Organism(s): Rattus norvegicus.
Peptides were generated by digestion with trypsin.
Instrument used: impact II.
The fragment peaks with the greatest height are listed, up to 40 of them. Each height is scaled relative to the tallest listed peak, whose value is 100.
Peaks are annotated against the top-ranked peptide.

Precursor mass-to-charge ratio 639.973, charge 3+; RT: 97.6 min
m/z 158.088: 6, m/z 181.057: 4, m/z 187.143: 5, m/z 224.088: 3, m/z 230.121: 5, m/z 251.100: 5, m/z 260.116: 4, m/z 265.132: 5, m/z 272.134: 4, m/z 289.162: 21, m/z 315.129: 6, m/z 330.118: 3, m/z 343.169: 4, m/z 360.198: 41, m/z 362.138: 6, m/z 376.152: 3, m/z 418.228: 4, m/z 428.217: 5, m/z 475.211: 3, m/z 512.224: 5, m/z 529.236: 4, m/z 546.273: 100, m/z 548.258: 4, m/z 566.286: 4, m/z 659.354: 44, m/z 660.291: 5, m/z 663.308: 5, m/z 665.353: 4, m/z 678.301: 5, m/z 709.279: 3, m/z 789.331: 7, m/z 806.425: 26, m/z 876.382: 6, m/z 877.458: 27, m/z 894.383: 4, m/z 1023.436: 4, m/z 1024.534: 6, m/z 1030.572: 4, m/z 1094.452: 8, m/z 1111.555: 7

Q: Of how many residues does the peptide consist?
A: 18 amino acid residues.

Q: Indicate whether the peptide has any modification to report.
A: No reportable modification.

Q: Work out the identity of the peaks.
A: 289.162 y3 +GGR | 360.198 y4 +A | 546.273 y5 +W | 659.354 y6 +L | 806.425 y7 +F | 877.458 y8 +A | 1024.534 y9 +F | 1111.555 y10 +S | 678.301 b7 | 894.383 b9 +ES | 272.134 y3-17 | 343.169 y4-17 | 265.132 y5-17^2+ | 315.129 b4-18 | 428.217 b5-18 | 660.291 b7-18 | 789.331 b8-18 | 876.382 b9-18 | 1023.436 b10-18 | 1094.452 b11-18 | 362.138 int TME

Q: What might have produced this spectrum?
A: {"SASSLTMESFAFLWAGGR": "99%"}

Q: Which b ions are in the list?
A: b7 and b9.